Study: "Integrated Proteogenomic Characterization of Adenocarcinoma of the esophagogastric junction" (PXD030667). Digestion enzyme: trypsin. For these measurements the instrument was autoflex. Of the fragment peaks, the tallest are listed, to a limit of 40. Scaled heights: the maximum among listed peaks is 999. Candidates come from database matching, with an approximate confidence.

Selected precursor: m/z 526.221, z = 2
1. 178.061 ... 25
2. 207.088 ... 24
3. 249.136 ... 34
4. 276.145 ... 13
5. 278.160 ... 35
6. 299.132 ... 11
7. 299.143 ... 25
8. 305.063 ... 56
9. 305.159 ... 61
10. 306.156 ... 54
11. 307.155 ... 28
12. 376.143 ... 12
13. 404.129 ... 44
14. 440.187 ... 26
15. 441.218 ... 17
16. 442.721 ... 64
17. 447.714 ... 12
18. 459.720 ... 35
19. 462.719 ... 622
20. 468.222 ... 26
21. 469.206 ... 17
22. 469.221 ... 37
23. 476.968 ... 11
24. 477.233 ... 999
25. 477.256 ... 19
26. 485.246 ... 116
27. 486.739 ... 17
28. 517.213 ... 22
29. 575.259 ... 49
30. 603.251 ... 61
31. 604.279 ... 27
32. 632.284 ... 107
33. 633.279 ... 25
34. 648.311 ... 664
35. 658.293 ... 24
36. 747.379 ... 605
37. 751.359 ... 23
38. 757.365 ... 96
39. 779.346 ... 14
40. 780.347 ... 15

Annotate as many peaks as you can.
207.088 [b2-98], 305.063 [b2], 305.159 [y2-17], 306.156 [b3-98], 404.129 [b3], 442.721 [y6^2], 468.222 [y3-17], 469.221 [b4-98], 477.233 [precursor-98^2], 485.246 [y3], 517.213 [precursor-18^2], 632.284 [b5-98], 648.311 [y4], 747.379 [y5], 779.346 [b6-98]

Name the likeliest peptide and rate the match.
S[Phospho]HVYYFR (confident)